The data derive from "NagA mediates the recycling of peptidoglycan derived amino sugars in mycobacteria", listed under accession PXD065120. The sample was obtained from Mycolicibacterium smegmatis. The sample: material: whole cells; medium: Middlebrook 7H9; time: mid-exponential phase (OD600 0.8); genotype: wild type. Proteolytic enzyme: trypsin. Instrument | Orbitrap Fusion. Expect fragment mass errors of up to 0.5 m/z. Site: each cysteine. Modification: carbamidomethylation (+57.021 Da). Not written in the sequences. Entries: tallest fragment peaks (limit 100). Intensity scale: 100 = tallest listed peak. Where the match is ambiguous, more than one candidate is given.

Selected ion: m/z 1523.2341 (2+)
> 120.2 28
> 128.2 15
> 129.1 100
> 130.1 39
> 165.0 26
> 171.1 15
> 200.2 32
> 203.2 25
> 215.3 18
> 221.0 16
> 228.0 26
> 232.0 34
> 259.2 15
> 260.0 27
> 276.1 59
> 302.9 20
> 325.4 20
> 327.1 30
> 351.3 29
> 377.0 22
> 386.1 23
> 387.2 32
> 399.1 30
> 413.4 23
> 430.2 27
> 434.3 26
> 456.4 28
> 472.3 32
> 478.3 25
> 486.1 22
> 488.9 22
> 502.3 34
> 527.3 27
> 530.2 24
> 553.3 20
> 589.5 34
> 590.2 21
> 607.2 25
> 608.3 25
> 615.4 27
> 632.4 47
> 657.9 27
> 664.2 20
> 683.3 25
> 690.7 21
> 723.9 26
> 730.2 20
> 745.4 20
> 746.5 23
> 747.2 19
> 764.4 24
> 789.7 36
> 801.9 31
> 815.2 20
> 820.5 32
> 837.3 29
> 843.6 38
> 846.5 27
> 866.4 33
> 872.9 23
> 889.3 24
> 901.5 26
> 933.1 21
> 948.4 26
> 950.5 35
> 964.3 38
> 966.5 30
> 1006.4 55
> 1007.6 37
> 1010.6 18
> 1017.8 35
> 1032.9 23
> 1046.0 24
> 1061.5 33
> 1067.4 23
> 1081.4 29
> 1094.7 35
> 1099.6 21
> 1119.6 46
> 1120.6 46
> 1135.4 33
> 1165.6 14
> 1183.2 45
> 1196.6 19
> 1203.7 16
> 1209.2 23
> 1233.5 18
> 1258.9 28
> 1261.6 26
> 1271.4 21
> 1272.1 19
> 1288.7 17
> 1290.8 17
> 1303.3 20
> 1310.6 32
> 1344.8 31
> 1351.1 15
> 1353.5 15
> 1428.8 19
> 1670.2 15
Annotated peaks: y2 +IK = 260.0, y4 +EL = 502.3, y7 +GTE = 789.7, y8 +G = 846.5, y9 +C = 1006.4, y10 +L = 1119.6, b2 +TT = 203.2, b4 +FK = 478.3, b5 +E = 607.2, b7 +ET = 837.3, b8 +E = 966.5, b9 +T = 1067.4, y1-H2O = 129.1, b5-NH3 = 590.2, b7-NH3 = 820.5, b8-H2O = 948.4, b10-NH3 = 1165.6, immonium F = 120.2, y9 M+1 = 1007.6
Proposed sequence: TTFKEETETDLFGEQAVLCGGTEELIK
Estimated probability: 0.99
Modifications: only the fixed ones | Elemental formula: C132H209N31O49S | Explained intensity: 23% | From protein: Ketol-acid reductoisomerase (NADP(+)) (ilvC, A0QUX8) | Order not fixed by the main ion series: F3-K4, E6-T7, D10-V17, G21-E23, E24-L25, I26-K27